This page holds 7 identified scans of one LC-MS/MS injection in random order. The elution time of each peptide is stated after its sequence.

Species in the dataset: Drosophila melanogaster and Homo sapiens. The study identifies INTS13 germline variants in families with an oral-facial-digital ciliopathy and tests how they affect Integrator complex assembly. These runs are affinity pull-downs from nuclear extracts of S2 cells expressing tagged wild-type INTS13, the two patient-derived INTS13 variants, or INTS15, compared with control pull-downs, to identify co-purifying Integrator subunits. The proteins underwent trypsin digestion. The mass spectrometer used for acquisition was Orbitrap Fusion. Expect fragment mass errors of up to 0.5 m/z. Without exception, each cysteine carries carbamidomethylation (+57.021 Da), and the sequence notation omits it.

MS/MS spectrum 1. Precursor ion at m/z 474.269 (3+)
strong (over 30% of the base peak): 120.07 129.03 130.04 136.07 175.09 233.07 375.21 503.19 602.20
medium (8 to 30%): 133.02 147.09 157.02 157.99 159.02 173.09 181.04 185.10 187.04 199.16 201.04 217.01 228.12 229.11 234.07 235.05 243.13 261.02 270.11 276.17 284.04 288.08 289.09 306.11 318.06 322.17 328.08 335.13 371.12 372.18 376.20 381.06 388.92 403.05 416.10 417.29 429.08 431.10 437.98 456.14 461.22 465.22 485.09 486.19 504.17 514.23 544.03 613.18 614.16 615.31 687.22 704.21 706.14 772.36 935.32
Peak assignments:
ion	m/z
y1 +R	175.09
y2 +I	288.08
y3 +S	375.21
y4 +Q	503.19
y5 +V	602.20
y7 +GL	772.36
y8 +Y	935.32
b2 +LF	261.02
b4 +QP	486.19
b6 +YG	706.14
y1-18	157.02
y1-17	157.99
y2-18	270.11
b3-18	371.12
a2	233.07
imm F	120.07
imm Y	136.07
y4 iso1	504.17
Best candidate: LFQPYGLVQSIR - 0.99
Recorded at 27.4 min

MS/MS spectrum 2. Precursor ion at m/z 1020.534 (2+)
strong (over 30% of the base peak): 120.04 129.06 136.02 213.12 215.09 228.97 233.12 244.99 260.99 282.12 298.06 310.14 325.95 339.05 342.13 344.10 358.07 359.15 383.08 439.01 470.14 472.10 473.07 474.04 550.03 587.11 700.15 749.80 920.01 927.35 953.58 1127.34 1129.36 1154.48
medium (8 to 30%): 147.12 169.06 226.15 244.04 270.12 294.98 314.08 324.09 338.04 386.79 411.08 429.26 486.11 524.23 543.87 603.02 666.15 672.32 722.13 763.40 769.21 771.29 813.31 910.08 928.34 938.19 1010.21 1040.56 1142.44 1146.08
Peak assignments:
ion	m/z
y1 +K	147.12
y2 +Y	310.14
y3 +Y	473.07
y4 +N	587.11
y5 +I	700.15
y6 +L	813.31
y7 +N	927.35
y8 +L	1040.56
y9 +N	1154.48
b2 +ED	244.99
b3 +V	344.10
y1-18	129.06
b3-18	325.95
b4-18	439.01
imm Y	136.02
y7 iso1	928.34
Best candidate: EDVISTLQNLNLINYYK - 0.99
Recorded at 35.7 min

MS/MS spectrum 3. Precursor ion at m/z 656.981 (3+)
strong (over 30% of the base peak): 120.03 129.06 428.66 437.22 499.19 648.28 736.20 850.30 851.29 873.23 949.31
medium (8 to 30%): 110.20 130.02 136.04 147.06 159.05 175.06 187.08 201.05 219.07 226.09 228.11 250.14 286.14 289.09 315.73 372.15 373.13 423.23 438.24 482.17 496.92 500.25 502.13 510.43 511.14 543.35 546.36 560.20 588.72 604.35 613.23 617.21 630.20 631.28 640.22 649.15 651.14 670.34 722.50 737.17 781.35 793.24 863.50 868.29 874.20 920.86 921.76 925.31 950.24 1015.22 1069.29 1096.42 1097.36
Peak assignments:
ion	m/z
y1 +R	175.06
y3 +GG	289.09
y5 +PI	499.19
y5^2+	250.14
y6 +M	630.20
y6^2+	315.73
y7 +Y	793.24
y8 +G	850.30
y9 +V	949.31
y10 +F	1096.42
y11^2+ +H	617.21
y15^2+	863.50
y16^2+ +D	920.86
b6	736.20
b7 +H	873.23
b7^2+	437.22
b8^2+ +F	511.14
b9^2+ +V	560.20
b10^2+ +G	588.72
b11^2+ +Y	670.34
y5-17	482.17
y6-17	613.23
p-18^3+	651.14
imm F	120.03
imm Y	136.04
y5 iso1	500.25
y6 iso1	631.28
b6 iso1	737.17
y8 iso1	851.29
b7 iso1	874.20
y9 iso1	950.24
y10 iso1	1097.36
Best candidate: KDDDVYHFVGYMPIGGR - 0.99
Recorded at 24.1 min

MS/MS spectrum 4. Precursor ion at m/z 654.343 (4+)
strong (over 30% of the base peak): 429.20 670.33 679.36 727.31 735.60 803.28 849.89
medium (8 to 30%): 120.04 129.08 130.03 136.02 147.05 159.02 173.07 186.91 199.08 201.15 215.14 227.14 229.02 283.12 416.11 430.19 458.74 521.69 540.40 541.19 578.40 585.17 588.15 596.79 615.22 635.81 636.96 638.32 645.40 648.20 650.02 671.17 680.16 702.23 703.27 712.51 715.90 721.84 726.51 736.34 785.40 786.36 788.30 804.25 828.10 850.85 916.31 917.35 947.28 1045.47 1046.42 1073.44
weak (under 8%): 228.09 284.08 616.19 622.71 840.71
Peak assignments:
ion	m/z
y1 +K	147.05
y4 +PGK	429.20
y4^2+	215.14
y5 +W	615.22
y6 +S	702.23
y7 +T	803.28
y8 +L	916.31
y8^2+	458.74
y9 +E	1045.47
b3 +DYH	416.11
b8^2+	521.69
b9^2+ +L	578.40
b10^2+ +D	635.81
b11^2+ +S	679.36
b12^2+ +L	735.60
b13^2+ +V	785.40
b14^2+ +E	849.89
b11-18^2+	670.33
b14-18^2+	840.71
b12-17^2+ or b12-18^2+	727.31
p-18^4+	650.02
imm Y	136.02
imm W	159.02
y4 iso1	430.19
y5 iso1	616.19
y7 iso1	804.25
y8 iso1	917.35
Best candidate: DYHLLREDLDSLVELTSWPGKK - 0.99
Recorded at 31.9 min

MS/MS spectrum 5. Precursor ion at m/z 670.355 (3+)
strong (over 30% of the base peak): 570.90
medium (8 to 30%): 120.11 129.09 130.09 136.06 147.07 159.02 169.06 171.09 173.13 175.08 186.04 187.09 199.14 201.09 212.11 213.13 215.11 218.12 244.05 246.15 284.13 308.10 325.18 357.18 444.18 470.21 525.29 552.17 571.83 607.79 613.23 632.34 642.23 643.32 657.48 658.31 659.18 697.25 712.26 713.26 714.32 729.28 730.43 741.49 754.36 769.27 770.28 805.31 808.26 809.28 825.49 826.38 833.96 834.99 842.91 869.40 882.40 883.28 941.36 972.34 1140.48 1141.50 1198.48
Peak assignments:
ion	m/z
y1 +K	147.07
y2 +V	246.15
y4 +HS	470.21
y6 +AT	642.23
y7 +A	713.26
y8 +L	826.38
y9 +D	941.36
y11^2+ +SL	570.90
y12 +G	1198.48
y14^2+ +CV	729.28
y16^2+ +QV	842.91
b2 +NP	212.11
b3 +I	325.18
b5 +QV	552.17
b6 +C	712.26
b17^2+	882.40
y6 iso1	643.32
y7 iso1	714.32
Best candidate: NPIQVCVGSLDLAATHSVK - 0.99
Recorded at 23.9 min

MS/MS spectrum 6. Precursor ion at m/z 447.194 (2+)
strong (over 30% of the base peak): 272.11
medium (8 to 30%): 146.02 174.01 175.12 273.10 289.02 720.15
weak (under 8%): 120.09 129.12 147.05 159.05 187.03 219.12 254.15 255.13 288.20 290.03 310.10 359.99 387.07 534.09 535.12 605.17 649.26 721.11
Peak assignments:
ion	m/z
y2 +PR	272.11
y3 +D	387.07
y4 +F	534.09
y5 +A	605.17
y6 +D	720.15
b1 +[Acetyl]-M	174.01
b2 +D	289.02
b3 +A	359.99
y2-18	254.15
y2-17	255.13
a1	146.02
imm F	120.09
y4 iso1	535.12
y6 iso1	721.11
Best candidate: [Acetyl]-MDAFDPR - 0.99
Recorded at 25.8 min

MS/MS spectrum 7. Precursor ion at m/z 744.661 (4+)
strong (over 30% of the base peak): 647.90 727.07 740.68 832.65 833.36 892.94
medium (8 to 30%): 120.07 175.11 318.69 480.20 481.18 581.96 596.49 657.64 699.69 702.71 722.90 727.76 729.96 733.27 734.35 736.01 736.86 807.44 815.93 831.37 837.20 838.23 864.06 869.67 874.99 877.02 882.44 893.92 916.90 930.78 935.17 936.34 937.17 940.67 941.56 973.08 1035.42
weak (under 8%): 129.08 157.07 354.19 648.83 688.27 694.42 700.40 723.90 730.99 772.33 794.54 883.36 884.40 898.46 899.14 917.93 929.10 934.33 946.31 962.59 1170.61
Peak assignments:
ion	m/z
y1 +R	175.11
y4 +MSS	480.20
y16^2+	892.94
y17^3+ +R	647.90
y25^3+	916.90
y26^3+ +A	940.67
b10	1035.42
b11^2+ +R	596.49
b18^3+	657.64
y1-18	157.07
a1	129.08
y7 or b8	807.44
y4 iso1	481.18
Best candidate: RAPNAIALLDRPVVTRPEAQVIDMSSR - 0.99
Recorded at 23.9 min